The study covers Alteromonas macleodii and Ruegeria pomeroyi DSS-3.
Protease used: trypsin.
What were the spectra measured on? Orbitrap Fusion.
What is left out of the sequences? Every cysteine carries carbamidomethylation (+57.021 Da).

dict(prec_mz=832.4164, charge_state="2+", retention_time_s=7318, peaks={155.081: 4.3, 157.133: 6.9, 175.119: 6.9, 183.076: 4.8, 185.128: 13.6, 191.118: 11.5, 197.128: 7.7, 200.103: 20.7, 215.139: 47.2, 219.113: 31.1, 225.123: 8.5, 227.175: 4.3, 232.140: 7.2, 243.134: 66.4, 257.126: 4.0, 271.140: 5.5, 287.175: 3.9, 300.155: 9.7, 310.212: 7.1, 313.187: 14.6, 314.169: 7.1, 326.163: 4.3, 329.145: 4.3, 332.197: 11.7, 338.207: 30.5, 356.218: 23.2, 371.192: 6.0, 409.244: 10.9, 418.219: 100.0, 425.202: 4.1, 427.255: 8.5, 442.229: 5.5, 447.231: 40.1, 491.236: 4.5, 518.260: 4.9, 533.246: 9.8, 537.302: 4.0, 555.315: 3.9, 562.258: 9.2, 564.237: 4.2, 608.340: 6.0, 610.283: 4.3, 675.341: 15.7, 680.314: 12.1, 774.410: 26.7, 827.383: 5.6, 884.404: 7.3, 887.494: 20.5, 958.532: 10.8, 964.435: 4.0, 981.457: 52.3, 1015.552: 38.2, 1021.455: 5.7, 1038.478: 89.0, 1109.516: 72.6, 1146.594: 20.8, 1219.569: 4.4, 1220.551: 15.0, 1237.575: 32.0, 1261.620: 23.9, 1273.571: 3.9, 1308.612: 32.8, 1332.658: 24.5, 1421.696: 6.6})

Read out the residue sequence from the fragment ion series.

Precursor m/z 832.4164, charge 2+, neutral mass 1662.818 Da.

y ions, from the C-terminus, starting at water plus a proton (19.018):
y2 232.140: +213.122 = maybe G + R, or N + V; order not shown
y3 418.219: +186.079 = W
y4 533.246: +115.027 = D
y5 680.314: +147.068 = F
y6 827.383: +147.069 = F
y7 884.404: +57.021 = G
y8 981.457: +97.053 = P
y9 1038.478: +57.021 = G
y10 1109.516: +71.038 = A
y11 1237.575: +128.059 = Q
y12 1308.612: +71.037 = A
y13 1421.696: +113.084 = L/I
Difference between MH+ and the last y ion: 242.13 = maybe E + L/I, or K + N; order not shown

b ladder, starting at 1.007 for a proton, read from the N-terminus:
b2 243.134: +242.127 = maybe E + L/I, or K + N; order not shown
b3 356.218: +113.084 = L/I
b4 427.255: +71.037 = A
b5 555.315: +128.060 = Q

From these steps alone: [242.127 Da]LAQAGPGFFDW[213.122 Da]. Leu and Ile weigh the same, so both are written L.

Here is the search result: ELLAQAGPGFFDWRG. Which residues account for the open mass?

242.127 Da is EL, whose residues add up to 242.127.
213.122 Da is RG, whose residues add up to 213.123.
Calculated mass 1662.815 Da; observed 1662.818 Da.

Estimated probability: 0.99
Ion assignments:
ion	m/z
int GP	155.081
int LA-28	157.133
int LA	185.128
int AQ	200.103
a2	215.139
b2-18	225.123
int LL	227.175
y2	232.140
b2	243.134
int QAG	257.126
int AQA	271.140
int LAQ	313.187
b3-18	338.207
b3	356.218
b4-18	409.244
y3	418.219
b4	427.255
y8^2+	491.236
y4	533.246
b5-18	537.302
b5	555.315
b6-18	608.340
y11-18^2+	610.283
y5	680.314
y6	827.383
y7	884.404
y8-17	964.435
y8	981.457
y9-17	1021.455
y9	1038.478
y10	1109.516
y11-18	1219.569
y11-17	1220.551
y11	1237.575
y12	1308.612
y13	1421.696
Likely also present: FAIADMGAIVLDGSGAR, charge 2, m/z 832.43; its peaks: y1 175.119, b2 219.113, b3 332.197, y5 447.231, b5 518.260, y6 562.258, y7 675.341, y8 774.410, y9 887.494, y10 958.532, y11 1015.552, y12 1146.594, y13 1261.620, y14 1332.658